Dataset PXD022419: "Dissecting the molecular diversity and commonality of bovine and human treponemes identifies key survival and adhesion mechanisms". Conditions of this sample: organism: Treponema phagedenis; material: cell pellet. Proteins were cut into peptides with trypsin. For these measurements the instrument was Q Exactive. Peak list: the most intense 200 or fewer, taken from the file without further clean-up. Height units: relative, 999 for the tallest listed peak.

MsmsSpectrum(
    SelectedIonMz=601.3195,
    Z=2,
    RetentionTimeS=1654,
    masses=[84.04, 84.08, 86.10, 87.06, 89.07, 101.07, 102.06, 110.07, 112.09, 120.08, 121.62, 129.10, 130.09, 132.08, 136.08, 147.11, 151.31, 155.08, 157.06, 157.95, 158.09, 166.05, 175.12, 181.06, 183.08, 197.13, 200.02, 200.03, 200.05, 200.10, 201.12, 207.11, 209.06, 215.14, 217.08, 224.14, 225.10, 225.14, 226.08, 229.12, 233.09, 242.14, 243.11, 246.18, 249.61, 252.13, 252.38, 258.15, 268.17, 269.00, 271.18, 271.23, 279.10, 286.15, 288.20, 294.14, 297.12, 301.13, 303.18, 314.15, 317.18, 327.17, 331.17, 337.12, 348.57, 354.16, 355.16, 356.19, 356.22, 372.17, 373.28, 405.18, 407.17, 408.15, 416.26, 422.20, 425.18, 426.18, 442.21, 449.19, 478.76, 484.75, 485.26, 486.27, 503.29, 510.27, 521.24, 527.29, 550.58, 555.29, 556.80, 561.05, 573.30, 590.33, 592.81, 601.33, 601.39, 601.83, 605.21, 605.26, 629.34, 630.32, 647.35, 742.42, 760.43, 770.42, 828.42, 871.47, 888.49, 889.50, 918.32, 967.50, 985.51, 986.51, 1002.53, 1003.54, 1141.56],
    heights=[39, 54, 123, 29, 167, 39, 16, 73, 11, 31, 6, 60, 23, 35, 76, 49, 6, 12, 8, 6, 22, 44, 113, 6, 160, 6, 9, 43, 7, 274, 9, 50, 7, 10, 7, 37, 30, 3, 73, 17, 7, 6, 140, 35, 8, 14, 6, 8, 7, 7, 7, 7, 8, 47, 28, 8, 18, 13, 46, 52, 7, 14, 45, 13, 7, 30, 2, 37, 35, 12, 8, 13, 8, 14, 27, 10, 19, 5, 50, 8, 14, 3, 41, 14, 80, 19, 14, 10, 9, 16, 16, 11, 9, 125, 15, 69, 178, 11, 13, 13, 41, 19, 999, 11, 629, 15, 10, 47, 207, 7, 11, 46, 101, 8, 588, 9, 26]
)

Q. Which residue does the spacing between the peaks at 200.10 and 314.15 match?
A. The separation is 114.05, consistent with asparagine (N) at residue mass 114.04.

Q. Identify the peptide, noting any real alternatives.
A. AQNQLGSSLQR [almost certain]

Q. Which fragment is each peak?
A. 175.12 is y1, 303.18 is y2, 416.26 is y3, 503.29 is y4, 590.33 is y5, 647.35 is y6, 760.43 is y7, 888.49 is y8, 1002.53 is y9, 200.10 is b2, 314.15 is b3, 442.21 is b4, 555.29 is b5, 158.09 is y1-NH3, 486.27 is y4-NH3, 573.30 is y5-NH3, 629.34 is y6-H2O, 630.32 is y6-NH3, 742.42 is y7-H2O, 871.47 is y8-NH3, 985.51 is y9-NH3, 556.80 is y10-H2O(2+), 183.08 is b2-NH3, 297.12 is b3-NH3, 425.18 is b4-NH3, 286.15 is a3, 527.29 is a5, 592.81 is p-NH3(2+), 201.12 is int. SL, 243.11 is int. QN, 258.15 is int. LGS, 356.19 is int. NQL, 84.04 is Imm-Q-NH3, 86.10 is Imm-L/I, 87.06 is Imm-N, 101.07 is Imm-Q, 112.09 is Imm-R-NH3, 426.18 is b4-NH3 isotope, 889.50 is y8 isotope, 986.51 is y9-NH3 isotope, 1003.54 is y9 isotope

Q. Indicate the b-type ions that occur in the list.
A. b2, b3, b4 and b5.

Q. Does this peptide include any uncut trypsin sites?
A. None present.